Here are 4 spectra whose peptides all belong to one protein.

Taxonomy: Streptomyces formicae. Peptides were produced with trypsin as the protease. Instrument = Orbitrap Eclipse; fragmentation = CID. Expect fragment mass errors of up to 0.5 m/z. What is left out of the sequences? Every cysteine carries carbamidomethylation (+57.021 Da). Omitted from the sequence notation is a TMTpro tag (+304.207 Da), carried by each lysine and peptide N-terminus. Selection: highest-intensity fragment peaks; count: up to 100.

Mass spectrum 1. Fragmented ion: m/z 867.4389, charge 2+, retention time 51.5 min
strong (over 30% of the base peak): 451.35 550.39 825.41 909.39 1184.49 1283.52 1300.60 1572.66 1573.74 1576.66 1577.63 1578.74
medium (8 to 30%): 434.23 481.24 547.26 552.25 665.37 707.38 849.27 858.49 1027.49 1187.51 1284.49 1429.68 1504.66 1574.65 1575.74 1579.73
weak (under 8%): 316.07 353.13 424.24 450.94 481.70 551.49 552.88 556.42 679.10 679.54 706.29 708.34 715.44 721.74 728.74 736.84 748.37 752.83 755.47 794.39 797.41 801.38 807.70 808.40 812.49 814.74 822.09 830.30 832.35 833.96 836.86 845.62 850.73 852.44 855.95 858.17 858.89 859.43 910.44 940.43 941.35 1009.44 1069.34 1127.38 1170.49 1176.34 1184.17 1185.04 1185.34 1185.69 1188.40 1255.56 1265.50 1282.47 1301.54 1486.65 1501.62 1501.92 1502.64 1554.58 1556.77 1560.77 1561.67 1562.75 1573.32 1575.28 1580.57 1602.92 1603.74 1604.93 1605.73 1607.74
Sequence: ELCSDCDVK
Chance of being right: 0.99
Interpreted peaks: b1 = 434.23, y1 = 451.35, b2 = 547.26, y2 = 550.39, y2 isotope = 551.49, y3 = 665.37, b3 = 707.38, b3 isotope = 708.34, b4 = 794.39, y4-NH3 = 808.40, y4 = 825.41, parent-H2O++ = 858.49, b5 = 909.39, b5 isotope = 910.44, y5 = 940.43, y5 isotope = 941.35, y6-H2O = 1009.44, y6 = 1027.49, b6 = 1069.34, y7-NH3 = 1170.49, b7 = 1184.49, y7 = 1187.51, y7 isotope = 1188.40, b8-H2O = 1265.50, b8 = 1283.52, b8 isotope = 1284.49, y8 = 1300.60, y8 isotope = 1301.54

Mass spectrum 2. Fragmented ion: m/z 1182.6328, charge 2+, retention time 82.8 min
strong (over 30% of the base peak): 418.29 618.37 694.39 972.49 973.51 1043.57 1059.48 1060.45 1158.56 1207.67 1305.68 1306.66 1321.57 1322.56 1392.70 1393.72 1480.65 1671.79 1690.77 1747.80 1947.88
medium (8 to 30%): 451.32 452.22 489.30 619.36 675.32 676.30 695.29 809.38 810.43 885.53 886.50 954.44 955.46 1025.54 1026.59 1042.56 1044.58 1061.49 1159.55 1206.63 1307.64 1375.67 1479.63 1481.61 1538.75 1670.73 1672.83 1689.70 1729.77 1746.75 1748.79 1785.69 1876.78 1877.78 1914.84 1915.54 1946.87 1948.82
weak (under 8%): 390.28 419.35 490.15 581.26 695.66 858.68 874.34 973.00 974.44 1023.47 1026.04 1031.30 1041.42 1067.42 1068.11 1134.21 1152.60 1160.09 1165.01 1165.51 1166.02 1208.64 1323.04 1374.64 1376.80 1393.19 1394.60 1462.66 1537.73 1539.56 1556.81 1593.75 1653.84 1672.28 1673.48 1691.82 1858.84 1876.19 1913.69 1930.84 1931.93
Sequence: LAEGPLSAYVSYDNEK
Chance of being right: 0.99
Interpreted peaks: a1 = 390.28, b1 = 418.29, b1 isotope = 419.35, y1 = 451.32, b2 = 489.30, b2 isotope = 490.15, b3 = 618.37, b3 isotope = 619.36, b4 = 675.32, b4 isotope = 676.30, y3 = 694.39, y3 isotope = 695.29, y4 = 809.38, b6 = 885.53, y5-H2O or b7-H2O = 954.44, y5 or b7 = 972.49, b8-H2O = 1025.54, y6-H2O = 1041.42, b8 = 1043.57, b8 isotope = 1044.58, y6 = 1059.48, y7 = 1158.56, y7 isotope = 1159.55, b9 = 1206.63, b10 = 1305.68, y8 = 1321.57, y9-NH3 = 1375.67, y9-NH3 isotope = 1376.80, y9 = 1392.70, y10-NH3 = 1462.66, y10 = 1479.63, b12-H2O = 1537.73, b13-NH3 = 1653.84, b13 = 1670.73, y12 = 1689.70, y13-NH3 = 1729.77, y13 = 1746.75, y14-NH3 = 1858.84, y15 = 1946.87

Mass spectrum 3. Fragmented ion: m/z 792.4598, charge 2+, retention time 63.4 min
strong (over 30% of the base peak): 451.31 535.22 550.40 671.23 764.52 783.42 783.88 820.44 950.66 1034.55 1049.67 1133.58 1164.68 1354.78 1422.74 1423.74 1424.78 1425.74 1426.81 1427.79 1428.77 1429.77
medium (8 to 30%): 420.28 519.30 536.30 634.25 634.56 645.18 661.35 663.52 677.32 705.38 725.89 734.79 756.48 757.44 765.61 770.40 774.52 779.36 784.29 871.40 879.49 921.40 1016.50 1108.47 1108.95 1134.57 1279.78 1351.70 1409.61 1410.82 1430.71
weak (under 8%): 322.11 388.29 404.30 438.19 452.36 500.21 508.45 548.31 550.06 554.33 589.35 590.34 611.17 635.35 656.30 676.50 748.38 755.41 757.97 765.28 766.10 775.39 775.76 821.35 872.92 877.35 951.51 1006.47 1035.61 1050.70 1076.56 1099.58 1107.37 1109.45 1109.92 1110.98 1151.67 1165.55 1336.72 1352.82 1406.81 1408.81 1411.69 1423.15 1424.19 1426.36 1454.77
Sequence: DDVADTIVK
Chance of being right: 0.99
Interpreted peaks: b1 = 420.28, y1 = 451.31, y1 isotope = 452.36, b2 = 535.22, b2 isotope = 536.30, y2 = 550.40, b3 = 634.25, y3 = 663.52, b4 = 705.38, y4 = 764.52, parent-H2O++ = 783.42, b5 = 820.44, b5 isotope = 821.35, y5 = 879.49, b6 = 921.40, y6 = 950.66, y6 isotope = 951.51, b7-H2O = 1016.50, b7 = 1034.55, b7 isotope = 1035.61, y7 = 1049.67, y7 isotope = 1050.70, b8 = 1133.58, b8 isotope = 1134.57, y8 = 1164.68, y8 isotope = 1165.55

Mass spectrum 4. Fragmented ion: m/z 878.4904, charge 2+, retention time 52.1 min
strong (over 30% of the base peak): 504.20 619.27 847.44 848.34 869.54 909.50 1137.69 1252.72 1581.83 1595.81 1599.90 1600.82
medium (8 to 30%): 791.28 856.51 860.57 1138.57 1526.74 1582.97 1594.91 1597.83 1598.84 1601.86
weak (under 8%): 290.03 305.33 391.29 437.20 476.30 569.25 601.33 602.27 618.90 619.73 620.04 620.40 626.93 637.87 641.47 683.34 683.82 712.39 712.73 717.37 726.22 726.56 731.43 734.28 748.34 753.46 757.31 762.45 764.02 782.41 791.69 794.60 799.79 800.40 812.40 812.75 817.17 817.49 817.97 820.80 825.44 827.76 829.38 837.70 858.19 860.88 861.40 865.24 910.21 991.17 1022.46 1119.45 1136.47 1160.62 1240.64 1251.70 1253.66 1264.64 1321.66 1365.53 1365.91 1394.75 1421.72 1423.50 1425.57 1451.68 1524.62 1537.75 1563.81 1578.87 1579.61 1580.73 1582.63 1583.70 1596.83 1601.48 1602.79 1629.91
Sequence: GKDIDDITDR
Chance of being right: 0.99
Interpreted peaks: y2 = 290.03, y3 = 391.29, y4 = 504.20, y5-H2O = 601.33, y5 = 619.27, y6-NH3 = 717.37, y6 = 734.28, b9++ = 791.28, b2 = 794.60, y7-H2O = 829.38, y7 = 847.44, parent-H2O++ = 869.54, b3 = 909.50, b5 = 1137.69, b5 isotope = 1138.57, b6 = 1252.72, b6 isotope = 1253.66, b7 = 1365.91, y9 = 1394.75, b9-H2O = 1563.81, b9 = 1581.83, b9 isotope = 1582.63

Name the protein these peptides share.
L-arabinose-binding periplasmic protein AraF (KY5_6183, A0A291QHL6).

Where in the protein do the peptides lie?
ELCSDCDVK (68-76), LAEGPLSAYVSYDNEK (132-147), GKDIDDITDR (299-308), DDVADTIVK (333-341).

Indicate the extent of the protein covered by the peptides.
In residues: 44 of 365, or 12%.